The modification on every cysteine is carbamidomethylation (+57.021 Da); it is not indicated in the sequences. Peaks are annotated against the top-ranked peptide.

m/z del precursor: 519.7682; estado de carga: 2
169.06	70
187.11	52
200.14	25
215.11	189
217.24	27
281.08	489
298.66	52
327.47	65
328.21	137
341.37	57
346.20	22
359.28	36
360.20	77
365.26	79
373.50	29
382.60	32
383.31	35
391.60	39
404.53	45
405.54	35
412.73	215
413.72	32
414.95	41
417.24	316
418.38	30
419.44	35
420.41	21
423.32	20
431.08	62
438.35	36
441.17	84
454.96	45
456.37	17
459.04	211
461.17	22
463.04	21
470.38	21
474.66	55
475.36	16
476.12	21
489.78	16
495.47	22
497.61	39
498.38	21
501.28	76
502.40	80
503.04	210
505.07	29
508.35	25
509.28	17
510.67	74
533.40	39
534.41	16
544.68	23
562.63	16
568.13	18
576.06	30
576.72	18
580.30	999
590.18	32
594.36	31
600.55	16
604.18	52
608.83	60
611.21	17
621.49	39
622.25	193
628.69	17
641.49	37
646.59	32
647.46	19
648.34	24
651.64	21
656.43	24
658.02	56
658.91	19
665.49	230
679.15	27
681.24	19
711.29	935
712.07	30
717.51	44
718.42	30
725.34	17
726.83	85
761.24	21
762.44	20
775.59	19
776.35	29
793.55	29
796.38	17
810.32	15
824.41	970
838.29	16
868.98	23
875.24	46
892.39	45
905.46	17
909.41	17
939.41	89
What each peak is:
mz,ion
360.20,y3
417.24,y4
580.30,y5
711.29,y6
824.41,y7
412.73,y7(2+)
939.41,y8
215.11,b2
328.21,b3
622.25,b5
892.39,b8
441.17,b4-H2O
604.18,b5-H2O
776.35,b7-NH3
187.11,a2
418.38,y4 M+1
ID: VDIMYGNVK - high, 99%
Elemental formula: C46H75N11O14S | Calculated mass: 1037.5216 Da | Precursor error: +0.3 ppm | Backbone bonds with an ion: 7 of 8 | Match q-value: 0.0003 | Observed mass: 1037.522 Da | Stretches of unproven order: N7-V8

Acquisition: The specimen is from Oryza sativa. Sample conditions: material: undifferentiated cultured cells; extract: tryptic digest. Peptides were generated by digestion with trypsin. MS/MS acquired on LTQ Orbitrap. Expect fragment mass errors of up to 0.5 m/z.